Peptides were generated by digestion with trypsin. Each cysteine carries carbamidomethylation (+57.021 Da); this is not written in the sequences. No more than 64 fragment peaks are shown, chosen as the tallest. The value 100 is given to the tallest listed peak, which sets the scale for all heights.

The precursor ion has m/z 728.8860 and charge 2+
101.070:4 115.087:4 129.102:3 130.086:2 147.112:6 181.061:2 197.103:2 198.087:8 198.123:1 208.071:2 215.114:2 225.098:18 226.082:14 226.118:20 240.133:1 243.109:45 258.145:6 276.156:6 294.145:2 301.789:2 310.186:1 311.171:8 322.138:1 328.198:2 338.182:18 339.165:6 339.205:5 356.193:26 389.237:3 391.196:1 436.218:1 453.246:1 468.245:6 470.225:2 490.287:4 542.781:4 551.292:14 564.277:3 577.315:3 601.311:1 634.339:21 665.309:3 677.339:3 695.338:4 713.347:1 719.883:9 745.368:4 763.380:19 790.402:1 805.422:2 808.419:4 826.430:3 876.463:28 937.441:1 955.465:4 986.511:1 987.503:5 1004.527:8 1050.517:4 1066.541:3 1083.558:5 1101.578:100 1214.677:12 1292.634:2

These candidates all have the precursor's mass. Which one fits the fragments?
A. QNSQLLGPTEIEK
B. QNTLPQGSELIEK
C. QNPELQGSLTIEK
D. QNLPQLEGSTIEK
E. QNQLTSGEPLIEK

D.

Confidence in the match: high, 99%
Matched peaks: {"147.112": "y1 +K", "276.156": "y2 +E", "389.237": "y3 +I", "490.287": "y4 +T", "577.315": "y5 +S", "634.339": "y6 +G", "763.380": "y7 +E", "876.463": "y8 +L", "1004.527": "y9 +Q", "1101.578": "y10 +P", "551.292": "y10++", "1214.677": "y11 +L", "243.109": "b2 +QN", "356.193": "b3 +L", "453.246": "b4 +P", "129.102": "y1-H2O", "130.086": "y1-NH3", "258.145": "y2-H2O", "745.368": "y7-H2O", "986.511": "y9-H2O", "987.503": "y9-NH3", "1083.558": "y10-H2O", "542.781": "y10-NH3++", "225.098": "b2-H2O", "226.082": "b2-NH3", "338.182": "b3-H2O", "339.165": "b3-NH3", "436.218": "b4-NH3", "564.277": "b5-NH3", "805.422": "b7-H2O", "1050.517": "b10-H2O", "1292.634": "b12-H2O", "101.070": "a1", "215.114": "a2", "328.198": "a3", "719.883": "parent-H2O++", "198.123": "int PQ-CO", "226.118": "int PQ", "339.205": "int LPQ", "468.245": "int PQLE"}